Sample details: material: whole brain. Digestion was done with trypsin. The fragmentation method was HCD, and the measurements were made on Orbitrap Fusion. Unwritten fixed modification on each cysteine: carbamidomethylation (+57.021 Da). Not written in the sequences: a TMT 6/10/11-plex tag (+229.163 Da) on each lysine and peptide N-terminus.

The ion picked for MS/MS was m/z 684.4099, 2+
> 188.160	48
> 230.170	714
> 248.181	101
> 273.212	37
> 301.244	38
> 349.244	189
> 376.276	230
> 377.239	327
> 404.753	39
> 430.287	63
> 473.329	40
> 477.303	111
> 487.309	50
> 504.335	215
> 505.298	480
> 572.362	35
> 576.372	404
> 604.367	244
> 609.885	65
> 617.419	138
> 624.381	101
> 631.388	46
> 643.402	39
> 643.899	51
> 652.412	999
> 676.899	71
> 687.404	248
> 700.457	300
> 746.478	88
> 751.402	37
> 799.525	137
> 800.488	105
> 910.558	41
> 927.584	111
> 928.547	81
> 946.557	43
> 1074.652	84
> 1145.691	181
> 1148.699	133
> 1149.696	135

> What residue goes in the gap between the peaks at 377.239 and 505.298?
The spacing of 128.059 matches glutamine (Q), whose residue mass is 128.059.

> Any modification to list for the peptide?
Yes, report oxidation on M4.

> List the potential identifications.
FQVM[Oxidation]IQK [0.99]

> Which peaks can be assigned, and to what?
652.412 prec-CH4SO^2; 230.170 cleaved tag; 505.298 b2; 576.372 a3; 377.239 b1; 700.457 y4-CH4SO; 687.404 b4-CH4SO; 604.367 b3; 376.276 y1; 504.335 y2; 349.244 a1; 617.419 y3; 799.525 y5-CH4SO; 477.303 a2; 927.584 y6-CH4SO; 800.488 b5-CH4SO; 928.547 b6-CH4SO; 487.309 y2-NH3; 751.402 b4

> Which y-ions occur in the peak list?
y1, y2 and y3.

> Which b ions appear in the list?
b1, b2, b3 and b4.

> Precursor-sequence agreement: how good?
Calculated m/z 684.4097 implies an error of +0.3 ppm.

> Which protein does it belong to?
Trafficking protein particle complex subunit 6B (Trappc6b, D3ZES2), residues 151 to 157.